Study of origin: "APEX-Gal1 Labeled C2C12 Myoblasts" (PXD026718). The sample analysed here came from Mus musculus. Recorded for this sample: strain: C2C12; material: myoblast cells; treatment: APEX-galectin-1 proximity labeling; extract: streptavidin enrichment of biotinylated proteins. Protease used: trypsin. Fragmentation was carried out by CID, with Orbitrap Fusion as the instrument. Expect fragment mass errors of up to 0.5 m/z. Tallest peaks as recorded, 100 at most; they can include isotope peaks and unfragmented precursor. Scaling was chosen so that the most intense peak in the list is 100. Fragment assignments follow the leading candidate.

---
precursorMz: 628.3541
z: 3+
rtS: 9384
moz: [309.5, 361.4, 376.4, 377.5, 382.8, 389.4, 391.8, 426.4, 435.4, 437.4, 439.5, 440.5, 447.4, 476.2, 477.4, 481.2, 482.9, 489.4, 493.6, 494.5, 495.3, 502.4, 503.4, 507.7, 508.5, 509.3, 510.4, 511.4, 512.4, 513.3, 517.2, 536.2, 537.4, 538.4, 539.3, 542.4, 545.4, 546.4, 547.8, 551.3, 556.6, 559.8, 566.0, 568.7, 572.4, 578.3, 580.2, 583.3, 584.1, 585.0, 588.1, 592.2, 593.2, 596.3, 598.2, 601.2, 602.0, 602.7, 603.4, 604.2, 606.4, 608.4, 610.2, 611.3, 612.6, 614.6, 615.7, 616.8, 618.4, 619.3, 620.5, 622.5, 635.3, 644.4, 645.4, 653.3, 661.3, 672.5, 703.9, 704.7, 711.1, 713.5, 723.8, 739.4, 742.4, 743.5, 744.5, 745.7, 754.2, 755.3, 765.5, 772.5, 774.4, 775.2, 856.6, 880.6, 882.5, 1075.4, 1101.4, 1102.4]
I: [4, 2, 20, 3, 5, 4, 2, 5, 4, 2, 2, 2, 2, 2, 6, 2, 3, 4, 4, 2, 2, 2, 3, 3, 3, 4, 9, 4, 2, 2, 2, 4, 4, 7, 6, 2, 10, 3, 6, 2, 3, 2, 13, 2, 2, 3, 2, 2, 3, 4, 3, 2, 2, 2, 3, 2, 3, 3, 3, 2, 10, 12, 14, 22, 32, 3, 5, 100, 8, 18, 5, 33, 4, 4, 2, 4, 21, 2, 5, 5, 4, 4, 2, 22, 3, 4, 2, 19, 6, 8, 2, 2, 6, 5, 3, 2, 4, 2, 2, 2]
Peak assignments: y1 (376.4); y1 M+1 (377.5); b4 (389.4); y2 (477.4); b6 (545.4); b6 M+1 (546.4); precursor-H2O+++ (622.5); y10-H2O++ or y10-NH3++ (661.3); y12-H2O++ or y12-NH3++ (739.4); b15-H2O++ (745.7); b8 (772.5)
Ranked matches: {"LGFAGVVQEISFGTTK(tmt)": "confident"}
Mods: a TMT 6/10/11-plex tag on K16
Elemental formula: C84[13C]4H140N19[15N]O25
Mass error: +0.1 ppm
Species: Mus musculus
Order taken from the database: L1-A4, G5-V6, V7-Q8, E9-T14